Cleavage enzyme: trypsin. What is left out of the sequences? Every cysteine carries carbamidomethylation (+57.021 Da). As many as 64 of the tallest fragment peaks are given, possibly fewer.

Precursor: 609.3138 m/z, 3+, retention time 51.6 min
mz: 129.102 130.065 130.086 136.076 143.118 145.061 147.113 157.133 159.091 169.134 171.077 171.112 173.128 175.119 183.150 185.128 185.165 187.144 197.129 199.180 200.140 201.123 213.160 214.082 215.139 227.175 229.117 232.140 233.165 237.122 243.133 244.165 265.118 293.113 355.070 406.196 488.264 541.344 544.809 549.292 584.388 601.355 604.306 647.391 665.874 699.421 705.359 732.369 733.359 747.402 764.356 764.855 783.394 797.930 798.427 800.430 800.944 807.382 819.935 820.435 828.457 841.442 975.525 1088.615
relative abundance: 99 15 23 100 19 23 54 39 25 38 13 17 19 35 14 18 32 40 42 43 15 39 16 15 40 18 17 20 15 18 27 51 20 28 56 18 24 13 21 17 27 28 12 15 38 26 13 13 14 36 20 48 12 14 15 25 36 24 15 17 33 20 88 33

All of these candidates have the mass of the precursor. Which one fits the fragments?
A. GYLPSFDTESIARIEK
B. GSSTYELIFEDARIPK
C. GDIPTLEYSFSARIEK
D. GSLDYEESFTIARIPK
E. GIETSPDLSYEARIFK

B, namely GSSTYELIFEDARIPK. Matched b and y ions by option: 1 for A, 15 for B, 1 for C, 5 for D and 2 for E.

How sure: 0.99
Peak identities: 147.113 y(1), 244.165 y(2), 584.388 y(5), 699.421 y(6), 828.457 y(7), 975.525 y(8), 488.264 y(8)++, 1088.615 y(9), 544.809 y(9)++, 601.355 y(10)++, 665.874 y(11)++, 747.402 y(12)++, 797.930 y(13)++, 841.442 y(14)++, 145.061 b(2), 129.102 y(1)-H2O, 130.086 y(1)-NH3, 214.082 b(3)-H2O, 406.196 int. YEL, 136.076 Y immonium, 798.427 y(13)++ M+1